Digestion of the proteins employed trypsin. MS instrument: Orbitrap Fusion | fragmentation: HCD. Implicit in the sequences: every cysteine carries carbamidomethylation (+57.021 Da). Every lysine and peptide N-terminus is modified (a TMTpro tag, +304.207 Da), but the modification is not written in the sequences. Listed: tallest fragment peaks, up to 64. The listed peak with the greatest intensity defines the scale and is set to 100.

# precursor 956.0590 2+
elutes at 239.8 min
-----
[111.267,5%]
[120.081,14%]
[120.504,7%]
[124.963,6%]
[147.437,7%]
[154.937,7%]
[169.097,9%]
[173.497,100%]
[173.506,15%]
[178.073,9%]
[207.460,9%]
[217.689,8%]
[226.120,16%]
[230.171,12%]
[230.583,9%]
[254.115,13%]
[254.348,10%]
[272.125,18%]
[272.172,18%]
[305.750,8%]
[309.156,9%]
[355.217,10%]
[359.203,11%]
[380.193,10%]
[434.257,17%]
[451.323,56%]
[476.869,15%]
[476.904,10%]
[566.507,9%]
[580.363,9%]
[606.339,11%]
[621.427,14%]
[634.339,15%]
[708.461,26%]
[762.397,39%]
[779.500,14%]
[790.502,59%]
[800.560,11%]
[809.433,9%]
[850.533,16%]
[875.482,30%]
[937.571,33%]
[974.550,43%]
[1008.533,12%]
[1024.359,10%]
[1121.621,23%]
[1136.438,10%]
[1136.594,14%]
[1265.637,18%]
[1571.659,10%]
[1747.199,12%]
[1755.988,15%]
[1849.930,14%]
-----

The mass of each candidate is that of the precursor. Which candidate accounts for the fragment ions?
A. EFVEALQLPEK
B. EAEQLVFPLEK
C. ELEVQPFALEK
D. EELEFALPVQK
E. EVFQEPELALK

Option: B; peptide: EAEQLVFPLEK.

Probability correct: 99%
Peak assignments: 451.323 y1, 580.363 y2, 790.502 y4, 937.571 y5, 434.257 b1, 634.339 b3, 762.397 b4, 875.482 b5, 974.550 b6, 1121.621 b7, 606.339 a3, 120.081 immonium F